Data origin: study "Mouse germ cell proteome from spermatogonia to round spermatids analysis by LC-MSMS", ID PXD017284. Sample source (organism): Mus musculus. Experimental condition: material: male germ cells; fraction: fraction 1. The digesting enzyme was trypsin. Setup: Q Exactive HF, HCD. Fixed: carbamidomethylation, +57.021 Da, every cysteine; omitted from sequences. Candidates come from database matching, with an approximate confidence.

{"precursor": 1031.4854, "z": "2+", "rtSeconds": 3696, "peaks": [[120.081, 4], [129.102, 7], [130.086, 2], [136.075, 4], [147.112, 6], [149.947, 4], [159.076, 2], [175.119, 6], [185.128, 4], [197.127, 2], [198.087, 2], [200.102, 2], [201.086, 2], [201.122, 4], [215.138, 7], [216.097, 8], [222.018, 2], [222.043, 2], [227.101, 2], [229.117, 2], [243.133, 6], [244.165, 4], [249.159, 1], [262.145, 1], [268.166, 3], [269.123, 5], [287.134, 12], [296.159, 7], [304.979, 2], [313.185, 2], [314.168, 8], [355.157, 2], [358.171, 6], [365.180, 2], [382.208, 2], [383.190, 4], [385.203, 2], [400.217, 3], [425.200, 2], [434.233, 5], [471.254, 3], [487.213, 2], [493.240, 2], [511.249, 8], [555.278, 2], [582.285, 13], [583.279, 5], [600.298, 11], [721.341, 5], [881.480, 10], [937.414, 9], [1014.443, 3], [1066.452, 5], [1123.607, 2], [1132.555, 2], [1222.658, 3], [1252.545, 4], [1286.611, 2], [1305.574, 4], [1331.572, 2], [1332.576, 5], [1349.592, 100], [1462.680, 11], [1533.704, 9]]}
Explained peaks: int. AS at 159.076; y1 at 175.119; int. LA at 185.128; int. SQ-H2O at 198.087; int. QA at 200.102; int. AE at 201.086; a2 at 215.138; int. SQ at 216.097; b2 at 243.133; int. ASQ-H2O at 269.123; int. ASQ at 287.134; b3-H2O at 296.159; int. QAL at 313.185; b3 at 314.168; int. ASQA at 358.171; b4-H2O at 383.190; int. LASQ at 400.217; y4 at 434.233; b5-H2O at 511.249; b6-H2O at 582.285; b6-NH3 at 583.279; b6 at 600.298; y7 at 721.341; y9 at 937.414; y10 at 1066.452; y11 at 1252.545; y12-H2O at 1331.572; y12-NH3 at 1332.576; y12 at 1349.592; y13 at 1462.680; y14 at 1533.704
Proposed peptide: ELASQALPWESESAETTGR (very strong, 99%)
Calculated mass: 2060.9651 Da | Share of listed intensity explained: 74% | Cleavages seen: 11 of 18 | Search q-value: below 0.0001 | Order not shown by the fragments: E1-L2, S4-Q5, S11-E12, S13-E15, T16-G18